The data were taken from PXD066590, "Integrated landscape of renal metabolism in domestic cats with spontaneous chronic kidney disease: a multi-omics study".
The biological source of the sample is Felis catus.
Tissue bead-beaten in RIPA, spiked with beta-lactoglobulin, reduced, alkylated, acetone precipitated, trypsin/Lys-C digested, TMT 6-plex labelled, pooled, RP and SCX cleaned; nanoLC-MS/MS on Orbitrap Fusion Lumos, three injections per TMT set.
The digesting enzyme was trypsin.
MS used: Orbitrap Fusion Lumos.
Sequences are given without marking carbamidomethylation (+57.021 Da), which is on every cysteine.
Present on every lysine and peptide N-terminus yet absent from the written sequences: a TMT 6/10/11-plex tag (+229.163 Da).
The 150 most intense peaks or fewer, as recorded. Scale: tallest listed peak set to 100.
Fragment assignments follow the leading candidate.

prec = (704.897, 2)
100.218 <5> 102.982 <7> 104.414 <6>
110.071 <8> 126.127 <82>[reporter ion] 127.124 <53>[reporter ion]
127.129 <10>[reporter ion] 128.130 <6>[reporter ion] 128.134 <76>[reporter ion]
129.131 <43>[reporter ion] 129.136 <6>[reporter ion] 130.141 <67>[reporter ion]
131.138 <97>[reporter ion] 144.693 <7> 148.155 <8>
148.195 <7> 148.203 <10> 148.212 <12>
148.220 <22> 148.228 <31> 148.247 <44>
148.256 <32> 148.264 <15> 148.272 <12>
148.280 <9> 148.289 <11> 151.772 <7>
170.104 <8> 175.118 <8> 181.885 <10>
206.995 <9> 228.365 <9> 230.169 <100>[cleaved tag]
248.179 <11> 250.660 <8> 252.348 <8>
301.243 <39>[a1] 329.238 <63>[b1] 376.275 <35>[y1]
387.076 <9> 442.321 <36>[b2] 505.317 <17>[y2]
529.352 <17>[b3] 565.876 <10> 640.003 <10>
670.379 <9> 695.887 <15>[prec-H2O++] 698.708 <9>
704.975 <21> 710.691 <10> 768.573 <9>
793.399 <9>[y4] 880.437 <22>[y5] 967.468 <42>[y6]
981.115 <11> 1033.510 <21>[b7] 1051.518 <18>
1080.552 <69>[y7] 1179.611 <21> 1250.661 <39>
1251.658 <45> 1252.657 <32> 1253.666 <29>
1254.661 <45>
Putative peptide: VISSCQEK (near certain, 99%)
Chemical formula: C54[13C]8H107N13[15N]2O19S
Share of listed intensity explained: 59%
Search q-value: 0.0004
Species: Felis catus
Stretches of unproven order: C5-Q6